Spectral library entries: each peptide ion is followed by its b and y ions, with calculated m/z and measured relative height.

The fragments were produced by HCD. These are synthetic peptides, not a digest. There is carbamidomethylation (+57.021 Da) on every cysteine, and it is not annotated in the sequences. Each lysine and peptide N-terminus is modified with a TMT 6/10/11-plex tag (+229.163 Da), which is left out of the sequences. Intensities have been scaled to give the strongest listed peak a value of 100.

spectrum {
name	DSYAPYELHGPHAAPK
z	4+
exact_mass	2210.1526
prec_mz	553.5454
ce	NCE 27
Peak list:
	237.168 (33) y2++
	272.686 (3) y3++
	348.536 (2) y8+++
	376.276 (8) y1
	376.734 (3) y5++
	386.231 (3) y9+++
	425.261 (3) y6++
	429.245 (1) y10+++
	432.229 (10) b2
	453.772 (14) y7++
	473.328 (79) y2
	483.600 (1) y11+++
	515.951 (100) y12+++
	522.301 (33) y8++
	532.926 (45) b12+++
	539.630 (7) y13+++
	544.366 (14) y3
	556.605 (40) b13+++
	578.843 (23) y9++
	580.284 (39) b14+++
	595.292 (50) b3
	615.403 (7) y4
	643.364 (31) y10++
	653.319 (4) b9++
	666.330 (74) b4
	681.830 (2) b10++
	724.896 (25) y11++
	730.356 (2) b11++
	773.422 (45) y12++
	798.886 (9) b12++
	808.941 (2) y13++
	834.404 (3) b13++
	849.514 (1) y6
	869.923 (6) b14++
	906.536 (2) y7
	926.446 (2) b6
	1055.488 (4) b7
	1168.572 (2) b8
}

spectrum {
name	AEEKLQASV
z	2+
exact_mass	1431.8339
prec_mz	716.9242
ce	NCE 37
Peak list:
	118.086 (1) y1
	205.118 (5) y2
	301.207 (16) b1
	404.214 (1) y4
	430.250 (17) b2
	458.779 (24) b4++
	515.321 (34) b5++
	559.292 (16) b3
	579.350 (100) b6++
	614.869 (49) b7++
	658.385 (32) b8++
	874.556 (8) y6
	916.550 (3) b4
	1003.599 (8) y7
	1029.635 (3) b5
	1132.641 (5) y8
}

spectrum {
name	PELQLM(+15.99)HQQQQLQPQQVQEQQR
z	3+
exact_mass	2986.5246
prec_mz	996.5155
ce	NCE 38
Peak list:
	175.119 (12) y1
	303.178 (5) y2
	431.236 (16) y3
	456.266 (18) b2
	547.797 (9) b7++
	560.279 (10) y4
	569.350 (15) b3
	611.826 (20) b8++
	675.856 (19) b9++
	688.337 (19) y5
	691.363 (2) y11++
	697.408 (41) b4
	739.885 (20) b10++
	787.406 (14) y6
	803.914 (19) b11++
	810.492 (38) b5
	860.456 (6) b12++
	915.464 (13) y7
	924.485 (5) b13++
	957.528 (22) b6
	1043.523 (5) y8
	1094.587 (7) b7
	1140.576 (100) y9
	1222.645 (3) b8
	1268.634 (16) y10
	1381.718 (13) y11
	1509.777 (5) y12
	1637.835 (3) y13
}

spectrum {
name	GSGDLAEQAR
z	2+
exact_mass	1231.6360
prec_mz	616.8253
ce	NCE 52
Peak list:
	175.119 (44) y1
	246.156 (8) y2
	287.192 (6) b1
	374.224 (15) b2
	431.245 (6) b3
	503.257 (1) y4
	546.272 (100) b4
	574.294 (3) y5
	659.356 (26) b5
	687.378 (13) y6
	730.393 (13) b6
	859.436 (4) b7
}

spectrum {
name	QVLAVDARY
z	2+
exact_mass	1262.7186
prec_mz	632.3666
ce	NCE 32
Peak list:
	182.081 (2) y1
	338.182 (1) y2
	358.229 (20) b1
	409.219 (100) y3
	457.297 (15) b2
	524.246 (2) y4
	541.830 (7) b8++
	570.381 (17) b3
	641.418 (22) b4
	694.352 (5) y6
	740.487 (11) b5
	807.436 (8) y7
	855.514 (91) b6
	906.504 (11) y8
	926.551 (4) b7
}

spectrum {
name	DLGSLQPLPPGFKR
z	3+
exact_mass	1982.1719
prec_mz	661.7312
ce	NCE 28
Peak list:
	175.119 (10) y1
	345.197 (15) b1
	417.263 (2) y5++
	458.281 (10) b2
	465.790 (100) y6++
	515.303 (5) b3
	570.858 (57) y8++
	602.335 (38) b4
	634.887 (6) y9++
	691.430 (3) y10++
	715.419 (27) b5
	734.945 (2) y11++
	736.467 (3) y4
	763.456 (10) y12++
	819.998 (11) y13++
	833.519 (13) y5
	843.477 (68) b6
	905.037 (4) b13++
	930.572 (70) y6
	940.530 (2) b7
	1053.614 (12) b8
	1140.709 (13) y8
}

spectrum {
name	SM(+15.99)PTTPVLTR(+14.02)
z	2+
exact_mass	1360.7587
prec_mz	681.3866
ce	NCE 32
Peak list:
	189.135 (93) y1
	317.202 (61) b1
	401.245 (3) y7++
	464.238 (49) b2
	599.388 (29) y5
	662.338 (9) b4
	700.435 (23) y6
	763.386 (32) b5
	801.483 (5) y7
	898.536 (100) y8
	959.507 (23) b7
	1045.571 (11) y9
	1072.591 (15) b8
	1173.639 (19) b9
}

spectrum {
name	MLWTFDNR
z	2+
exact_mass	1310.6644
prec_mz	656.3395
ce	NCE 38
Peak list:
	175.119 (21) y1
	289.162 (100) y2
	361.211 (36) b1
	404.189 (3) y3
	474.295 (31) b2
	551.257 (4) y4
	652.305 (7) y5
	660.374 (17) b3
	761.422 (15) b4
	838.384 (10) y6
	908.490 (3) b5
	951.468 (9) y7
	1023.517 (22) b6
}

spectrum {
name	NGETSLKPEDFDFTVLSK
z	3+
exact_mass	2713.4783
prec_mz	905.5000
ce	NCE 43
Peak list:
	344.213 (56) b1
	376.276 (75) y1
	401.235 (27) b2
	463.308 (100) y2
	530.277 (58) b3
	576.392 (67) y3
	594.853 (52) b7++
	631.325 (28) b4
	643.379 (1) b8++
	675.460 (28) y4
	707.901 (13) b9++
	718.357 (54) b5
	765.414 (43) b10++
	776.508 (19) y5
	831.441 (35) b6
	838.948 (4) b11++
	896.462 (39) b12++
	923.576 (22) y6
	942.530 (3) y12++
	969.996 (5) b13++
	1020.520 (5) b14++
	1038.603 (7) y7
	1042.588 (2) y14++
	1070.054 (3) b15++
	1185.672 (11) y8
	1188.699 (9) b7
	1300.699 (4) y9
	1526.794 (8) y11
}